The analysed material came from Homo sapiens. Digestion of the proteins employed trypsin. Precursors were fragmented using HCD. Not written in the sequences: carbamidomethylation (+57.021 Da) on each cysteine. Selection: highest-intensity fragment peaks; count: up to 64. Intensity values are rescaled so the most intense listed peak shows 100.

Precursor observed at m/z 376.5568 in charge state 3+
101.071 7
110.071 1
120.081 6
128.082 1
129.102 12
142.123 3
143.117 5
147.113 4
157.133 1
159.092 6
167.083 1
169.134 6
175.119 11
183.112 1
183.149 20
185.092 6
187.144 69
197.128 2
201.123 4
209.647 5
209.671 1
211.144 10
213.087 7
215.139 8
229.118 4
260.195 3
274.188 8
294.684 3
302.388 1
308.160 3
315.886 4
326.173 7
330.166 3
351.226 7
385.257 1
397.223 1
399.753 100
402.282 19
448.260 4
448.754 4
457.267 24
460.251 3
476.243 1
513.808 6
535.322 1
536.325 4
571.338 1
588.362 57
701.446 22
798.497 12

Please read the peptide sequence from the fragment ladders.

For precursor m/z 376.5568 and charge 3+: neutral mass 1126.649 Da.

y ladder, starting at 19.018 for water plus a proton, read from the C-terminus:
y1 175.119: +156.101 = R
y2 274.188: +99.069 = V
y3 402.282: +128.094 = K
y4 588.362: +186.080 = W
y5 701.446: +113.084 = L/I
y6 798.497: +97.051 = P
Subtracting the last y ion from MH+: 329.16 = a gap, not read here

b series | from N-terminus | start H+ (1.007):
b2 215.139: +214.132 = tentatively L/I + T, order unknown
b3 330.166: +115.027 = D

Sequence with mass gaps: {214.132}DPLWKVR. Read L as L or I.

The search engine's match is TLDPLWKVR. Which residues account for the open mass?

- TL: calculated 214.132, observed 214.132
Total: 1126.650 Da calculated, 1126.649 Da from the precursor.

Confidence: 99%
Peak identities:
* 399.753 = y6^2+
* 187.144 = a2
* 588.362 = y4
* 457.267 = y7^2+
* 701.446 = y5
* 183.149 = PL-28 internal
* 402.282 = y3
* 798.497 = y6
* 175.119 = y1
* 211.144 = PL internal
* 215.139 = b2
* 274.188 = y2
* 351.226 = y5^2+
* 213.087 = DP internal
* 326.173 = LDP internal
* 159.092 = imm. W
* 185.092 = DP-28 internal
* 513.808 = y8^2+
* 201.123 = LD-28 internal
* 448.260 = y7-18^2+
* 448.754 = y7-17^2+
* 229.118 = LD internal
* 330.166 = b3
* 294.684 = y4^2+
* 197.128 = b2-18
* 571.338 = y4-17
* 397.223 = PLW internal
* 385.257 = y3-17